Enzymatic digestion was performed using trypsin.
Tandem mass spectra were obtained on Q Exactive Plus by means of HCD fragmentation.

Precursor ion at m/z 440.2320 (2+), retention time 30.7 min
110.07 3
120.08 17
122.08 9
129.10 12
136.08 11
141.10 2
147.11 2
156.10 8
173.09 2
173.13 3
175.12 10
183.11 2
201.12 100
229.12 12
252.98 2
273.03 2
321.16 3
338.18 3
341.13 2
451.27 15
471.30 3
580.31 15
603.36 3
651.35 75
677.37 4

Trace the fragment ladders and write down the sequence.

The precursor appears at m/z 440.2320 with charge 2+; its neutral mass is 878.449 Da.

y-ion series, C-terminus onward, starting at 19.018 (water plus a proton):
y1 175.12: +156.10 = R
y2 338.18: +163.06 = Y
y3 451.27: +113.09 = L/I
y4 580.31: +129.04 = E
y5 651.35: +71.04 = A
From the final y ion to the whole peptide (MH+): 228.11 = a gap that fits D + L/I, or E + V, or M + P (order open)

From these steps alone: <228.11>AELYR. Leu and Ile weigh the same, so both are written L.

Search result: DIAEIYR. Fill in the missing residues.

Gap 228.11 -> DI (228.111)
Total: 878.450 Da calculated, 878.449 Da from the precursor.

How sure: very likely, 95%
Matched peaks: imm Y (136.08); y1 (175.12); a2 (201.12); b2 (229.12); y2-NH3 (321.16); y2 (338.18); y3 (451.27); y4 (580.31); y5 (651.35)